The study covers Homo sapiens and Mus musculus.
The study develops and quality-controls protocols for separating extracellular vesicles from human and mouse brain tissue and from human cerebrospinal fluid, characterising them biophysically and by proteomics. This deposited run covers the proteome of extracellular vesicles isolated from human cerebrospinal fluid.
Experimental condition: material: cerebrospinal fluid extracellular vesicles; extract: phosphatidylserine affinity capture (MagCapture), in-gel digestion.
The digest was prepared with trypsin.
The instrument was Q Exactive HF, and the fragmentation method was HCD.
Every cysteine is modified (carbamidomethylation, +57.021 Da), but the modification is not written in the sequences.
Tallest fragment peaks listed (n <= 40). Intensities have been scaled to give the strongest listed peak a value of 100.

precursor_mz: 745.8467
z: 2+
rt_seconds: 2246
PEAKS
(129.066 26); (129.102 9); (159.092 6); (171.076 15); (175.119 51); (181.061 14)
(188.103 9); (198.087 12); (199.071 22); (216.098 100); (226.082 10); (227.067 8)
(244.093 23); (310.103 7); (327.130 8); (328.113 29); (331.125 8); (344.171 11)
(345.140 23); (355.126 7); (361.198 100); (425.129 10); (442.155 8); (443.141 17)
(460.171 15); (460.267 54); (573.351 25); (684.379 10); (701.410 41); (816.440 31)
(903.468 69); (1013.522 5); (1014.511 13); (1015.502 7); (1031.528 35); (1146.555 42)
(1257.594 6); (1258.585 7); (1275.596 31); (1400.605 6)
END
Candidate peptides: {"TNEDQSDQLVWR": "almost certain, 99%"}
Theoretical neutral mass: 1489.6797 Da
Matched intensity: 86%
Species: Homo sapiens
Precursor neutral mass: 1489.679 Da
Interpreted peaks:
W immonium	159.092
y1	175.119
a2	188.103
b2-H2O	198.087
b2-NH3	199.071
b2	216.098
internal NE-H2O	226.082
internal NE	244.093
b3-H2O	327.130
b3-NH3	328.113
internal DQS	331.125
y2-NH3	344.171
b3	345.140
y2	361.198
b4-H2O	442.155
b4-NH3	443.141
b4	460.171
y3	460.267
y4	573.351
y5-NH3	684.379
y5	701.410
y6	816.440
y7	903.468
y8-H2O	1013.522
y8	1031.528
y9	1146.555
y10-H2O	1257.594
y10	1275.596